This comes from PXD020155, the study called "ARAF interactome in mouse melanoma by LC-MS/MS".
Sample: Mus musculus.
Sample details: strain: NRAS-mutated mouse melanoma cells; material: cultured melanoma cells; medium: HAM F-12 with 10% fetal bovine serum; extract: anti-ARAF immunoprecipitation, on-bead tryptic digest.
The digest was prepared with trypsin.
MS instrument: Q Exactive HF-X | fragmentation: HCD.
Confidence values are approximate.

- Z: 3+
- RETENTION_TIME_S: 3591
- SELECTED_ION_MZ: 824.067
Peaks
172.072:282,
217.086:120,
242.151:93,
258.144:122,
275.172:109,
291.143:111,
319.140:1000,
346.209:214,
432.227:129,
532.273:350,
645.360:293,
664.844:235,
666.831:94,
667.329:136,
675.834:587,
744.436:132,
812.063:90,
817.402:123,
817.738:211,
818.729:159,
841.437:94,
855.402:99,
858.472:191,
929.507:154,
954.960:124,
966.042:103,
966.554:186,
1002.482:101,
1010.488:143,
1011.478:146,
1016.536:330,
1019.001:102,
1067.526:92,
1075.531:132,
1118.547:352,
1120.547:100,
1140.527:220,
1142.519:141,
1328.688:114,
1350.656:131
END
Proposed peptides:
1. NGFIQSLKDDPSQSANVLGEAQK and an aluminium ion in place of three protons (+23.958 Da), position not fixed by the fragments	good
Observed mass: 2469.179 Da
Assigned peaks:
b2 172.07
int(IQ) 242.15
y2-NH3 258.14
y2 275.17
a3 291.14
b3 319.14
y3 346.21
b4 432.23
y5 532.27
y6 645.36
y13^2+ 664.84
y7 744.44
y8-NH3 841.44
y8 858.47
y9 929.51
y19-NH3^2+ 1011.48
y10 1016.54
y20-H2O^2+ 1067.53
b10 1142.52
y13 1328.69